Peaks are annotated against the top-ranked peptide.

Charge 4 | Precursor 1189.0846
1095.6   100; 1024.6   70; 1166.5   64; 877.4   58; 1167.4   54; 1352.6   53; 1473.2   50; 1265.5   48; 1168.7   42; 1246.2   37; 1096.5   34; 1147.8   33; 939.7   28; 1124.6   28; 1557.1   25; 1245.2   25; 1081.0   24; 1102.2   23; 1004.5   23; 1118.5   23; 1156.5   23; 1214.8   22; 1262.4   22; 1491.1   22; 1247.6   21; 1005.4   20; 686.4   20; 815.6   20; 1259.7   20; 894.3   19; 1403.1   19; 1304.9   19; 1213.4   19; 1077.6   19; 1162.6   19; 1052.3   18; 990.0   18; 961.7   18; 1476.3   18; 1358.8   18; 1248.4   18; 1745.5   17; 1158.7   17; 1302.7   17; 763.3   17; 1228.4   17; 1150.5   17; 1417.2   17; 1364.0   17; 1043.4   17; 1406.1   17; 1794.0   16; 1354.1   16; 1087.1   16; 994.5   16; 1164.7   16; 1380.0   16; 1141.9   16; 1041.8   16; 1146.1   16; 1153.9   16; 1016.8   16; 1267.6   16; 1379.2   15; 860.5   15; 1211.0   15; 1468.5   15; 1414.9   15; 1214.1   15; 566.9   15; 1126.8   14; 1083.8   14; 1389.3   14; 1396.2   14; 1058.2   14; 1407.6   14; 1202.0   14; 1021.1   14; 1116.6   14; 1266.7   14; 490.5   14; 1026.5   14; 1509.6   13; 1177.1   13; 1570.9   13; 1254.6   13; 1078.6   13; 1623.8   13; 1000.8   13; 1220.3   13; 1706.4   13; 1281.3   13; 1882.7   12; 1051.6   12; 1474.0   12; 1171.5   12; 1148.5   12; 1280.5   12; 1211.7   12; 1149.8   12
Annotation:
763.3	y6
877.4	y7 +N
1024.6	y8 +M[+15.9949]
1095.6	y9 +A
1166.5	y10 +A
1265.5	y11 +V
961.7	y17++
1259.7	y23++
686.4	b4
815.6	b5 +E
1004.5	b13++
1352.6	b20++
1473.2	b22++ +QL
1247.6	y11-H2O
1026.5	b7-NH3
1148.5	y10-H2O or y29+++
1254.6	b18++ or b19-H3PO4++
1164.7	prec-H3PO4++++
1096.5	y9 isotope
1248.4	y11-H2O isotope
1266.7	y11 isotope
Top candidate: [+229.1629]-NINDEDLT[+79.9663]SPLK[+229.1629]ELN[+0.9840]GQSPVQLSVDEIVAAM[+15.9949]NSEDQER
ID confidence: 0.45
Alternative assignments: [+229.1629]-NINDEDLTS[+79.9663]PLK[+229.1629]ELNGQSPVQLSVDEIVAAM[+15.9949]NSEDQER via the M+1 peak (0.20); [+229.1629]-NINDEDLTSPLK[+229.1629]ELNGQS[+79.9663]PVQLSVDEIVAAM[+15.9949]NSEDQER via the M+1 peak (0.15); [+229.1629]-NINDEDLTSPLK[+229.1629]ELNGQSPVQLS[+79.9663]VDEIVAAM[+15.9949]NSEDQER via the M+1 peak (0.05); other (0.15)
Source protein: Importin subunit alpha (Pen, P52295)
Neutral mass: 4752.309 Da

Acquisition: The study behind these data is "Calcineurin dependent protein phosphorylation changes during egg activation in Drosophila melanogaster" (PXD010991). The sample was prepared from Drosophila melanogaster. Recorded for this sample: material: mature oocytes and activated unfertilized eggs (mixed in TMT set); extract: global proteome (high-pH reversed-phase fractions combined); mixed conditions: control and calcineurin-perturbed germline, oocyte and activated egg. Digest: trypsin. MS used: Orbitrap Fusion. Fragment tolerance: 0.5 m/z.